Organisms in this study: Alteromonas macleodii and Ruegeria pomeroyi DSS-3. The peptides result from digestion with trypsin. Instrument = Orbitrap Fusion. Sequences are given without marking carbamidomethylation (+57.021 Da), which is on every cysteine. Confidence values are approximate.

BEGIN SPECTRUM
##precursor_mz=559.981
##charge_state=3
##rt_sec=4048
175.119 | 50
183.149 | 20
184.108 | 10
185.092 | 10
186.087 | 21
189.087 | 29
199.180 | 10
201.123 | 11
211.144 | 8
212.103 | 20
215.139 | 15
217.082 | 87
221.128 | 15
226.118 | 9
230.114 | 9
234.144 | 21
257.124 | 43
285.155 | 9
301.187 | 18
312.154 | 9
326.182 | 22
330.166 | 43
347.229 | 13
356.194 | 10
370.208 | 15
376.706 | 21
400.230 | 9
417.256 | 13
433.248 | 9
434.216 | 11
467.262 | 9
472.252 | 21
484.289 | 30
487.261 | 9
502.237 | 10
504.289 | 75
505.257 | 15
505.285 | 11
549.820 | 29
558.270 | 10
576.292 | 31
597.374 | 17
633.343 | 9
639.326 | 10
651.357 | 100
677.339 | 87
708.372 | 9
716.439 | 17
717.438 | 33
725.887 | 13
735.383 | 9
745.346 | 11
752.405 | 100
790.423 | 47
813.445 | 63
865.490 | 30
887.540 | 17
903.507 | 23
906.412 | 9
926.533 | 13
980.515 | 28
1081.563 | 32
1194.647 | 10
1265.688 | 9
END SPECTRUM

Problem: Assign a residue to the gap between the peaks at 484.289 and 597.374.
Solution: A difference of 113.085 is observed; it matches leucine or isoleucine (L/I), residue mass 113.084.

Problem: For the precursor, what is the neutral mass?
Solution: 1676.921 Da, i.e. (m/z − 1.00728) × 3.

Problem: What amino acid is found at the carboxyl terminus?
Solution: R (arginine).

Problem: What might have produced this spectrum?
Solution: KVGQALTDLTFSNKR - firm, 99%

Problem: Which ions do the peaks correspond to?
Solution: y6 = 752.405; y5 = 651.357; int. TD = 217.082; y4 = 504.289; b8 = 813.445; y1 = 175.119; int. GQA = 257.124; int. LTD = 330.166; y9 = 1081.563; b5 = 484.289; y7 = 865.490; int. TD-CO = 189.087; y8 = 980.515; y5++ = 326.182; int. GQ = 186.087; y6++ = 376.706; b6 = 597.374; int. GQAL = 370.208; int. LT = 215.139; y13++ = 725.887; y3 = 417.256; b9 = 926.533; b10-H2O++ = 505.285; int. VGQA = 356.194; y10 = 1194.647; y11++ = 633.343; y4-NH3 = 487.261; y11 = 1265.688; y7++ = 433.248; y6-NH3 = 735.383; int. LTD-H2O = 312.154; b5-NH3 = 467.262; y3-NH3 = 400.230; int. VGQ = 285.155; b2-NH3 = 211.144

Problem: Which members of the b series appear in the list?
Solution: b5, b6, b8 and b9.

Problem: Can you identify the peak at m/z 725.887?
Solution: m/z 725.887 is identified as y13++, representing the last 13 residues (GQALTDLTFSNKR), charge 2+.

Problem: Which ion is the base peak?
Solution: The signal at m/z 752.405 corresponds to y6, namely the last 6 residues (TFSNKR), charge 1+.

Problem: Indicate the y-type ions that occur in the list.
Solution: y1, y3, y4, y5, y6, y7, y8, y9, y10, y11 and y13.